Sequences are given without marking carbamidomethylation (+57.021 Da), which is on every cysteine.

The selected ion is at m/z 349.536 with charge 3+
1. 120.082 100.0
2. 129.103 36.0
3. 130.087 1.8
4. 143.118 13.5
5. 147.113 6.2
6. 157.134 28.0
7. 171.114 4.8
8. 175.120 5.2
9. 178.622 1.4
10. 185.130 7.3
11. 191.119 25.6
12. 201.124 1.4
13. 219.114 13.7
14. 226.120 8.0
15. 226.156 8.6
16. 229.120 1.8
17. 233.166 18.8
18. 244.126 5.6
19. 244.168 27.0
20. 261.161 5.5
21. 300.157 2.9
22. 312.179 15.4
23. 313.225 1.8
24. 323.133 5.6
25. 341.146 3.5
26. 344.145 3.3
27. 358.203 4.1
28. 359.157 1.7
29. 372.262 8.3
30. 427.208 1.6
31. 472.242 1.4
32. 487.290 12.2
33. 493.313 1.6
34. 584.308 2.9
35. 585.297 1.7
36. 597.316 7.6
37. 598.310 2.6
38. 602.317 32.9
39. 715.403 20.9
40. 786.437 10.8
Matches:
1. LFALDDKPK: 99%
Mods: none | Chemical formula: C49H79N11O14 | Calculated monoisotopic mass: 1045.5808 Da | Backbone bonds with an ion: 7 of 8 | Residues whose order the peaks leave open: L1-F2
Ions assigned:
1. 120.082 100.0 <imm. F>
2. 129.103 36.0 <y1-H2O>
3. 130.087 1.8 <y1-NH3>
4. 143.118 13.5 <?>
5. 147.113 6.2 <y1>
6. 157.134 28.0 <internal AL-CO>
7. 171.114 4.8 <?>
8. 175.120 5.2 <?>
9. 178.622 1.4 <?>
10. 185.130 7.3 <internal AL>
11. 191.119 25.6 <internal FA-CO>
12. 201.124 1.4 <internal LD-CO>
13. 219.114 13.7 <internal FA>
14. 226.120 8.0 <?>
15. 226.156 8.6 <y2-H2O>
16. 229.120 1.8 <internal LD>
17. 233.166 18.8 <a2>
18. 244.126 5.6 <?>
19. 244.168 27.0 <y2>
20. 261.161 5.5 <b2>
21. 300.157 2.9 <internal ALD>
22. 312.179 15.4 <?>
23. 313.225 1.8 <?>
24. 323.133 5.6 <?>
25. 341.146 3.5 <?>
26. 344.145 3.3 <internal LDD>
27. 358.203 4.1 <y6^2>
28. 359.157 1.7 <internal DDK>
29. 372.262 8.3 <y3>
30. 427.208 1.6 <?>
31. 472.242 1.4 <internal LDDK>
32. 487.290 12.2 <y4>
33. 493.313 1.6 <?>
34. 584.308 2.9 <y5-H2O>
35. 585.297 1.7 <y5-NH3>
36. 597.316 7.6 <?>
37. 598.310 2.6 <?>
38. 602.317 32.9 <y5>
39. 715.403 20.9 <y6>
40. 786.437 10.8 <y7>

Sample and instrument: The sample derives from Arabidopsis thaliana. Sample conditions: strain: Col-0; genotype: wild type; material: seedlings (cotyledons); treatment: lincomycin; time: 6 days after sowing; extract: soluble protein fraction. The proteins underwent trypsin digestion. Instrument of acquisition: Q Exactive.